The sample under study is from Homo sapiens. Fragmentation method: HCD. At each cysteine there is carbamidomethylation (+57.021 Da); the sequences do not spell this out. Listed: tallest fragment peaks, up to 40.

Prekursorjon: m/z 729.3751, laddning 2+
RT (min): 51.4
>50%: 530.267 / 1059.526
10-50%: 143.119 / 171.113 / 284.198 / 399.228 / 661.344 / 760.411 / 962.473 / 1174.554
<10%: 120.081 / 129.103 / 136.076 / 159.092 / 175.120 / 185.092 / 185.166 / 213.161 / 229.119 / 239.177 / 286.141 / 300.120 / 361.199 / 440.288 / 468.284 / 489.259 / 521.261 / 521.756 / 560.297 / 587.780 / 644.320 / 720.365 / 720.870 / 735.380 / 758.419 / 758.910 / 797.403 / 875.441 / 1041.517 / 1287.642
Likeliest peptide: GLLDPSDVTAQWR
Estimated confidence: secure, 99%
Modified residues: none
Formula: C64H100N18O21
Calculated monoisotopic mass: 1456.7310 Da
Error: +3.2 ppm
Explained intensity: 92%
Cleavages seen: 11 of 12
Protein: Ribitol-5-phosphate xylosyltransferase 1 (RXYLT1, Q9Y2B1)
Protein positions: 119-131
Species: Homo sapiens
Residues the ladder does not order: G1-L2
Marked peaks: 143.119 -> a2; 159.092 -> imm W; 171.113 -> b2; 175.120 -> y1; 185.092 -> PS internal; 229.119 -> LD internal; 284.198 -> b3; 300.120 -> DPS internal; 361.199 -> y2; 399.228 -> b4; 489.259 -> y3; 521.261 -> y9-H2O^2; 521.756 -> y9-NH3^2; 530.267 -> y9^2; 560.297 -> y4; 587.780 -> y10^2; 644.320 -> y11^2; 661.344 -> y5; 720.365 -> precursor-H2O^2; 720.870 -> precursor-H2O^2 isotope; 760.411 -> y6; 797.403 -> b8; 875.441 -> y7; 962.473 -> y8; 1041.517 -> y9-H2O; 1059.526 -> y9; 1174.554 -> y10; 1287.642 -> y11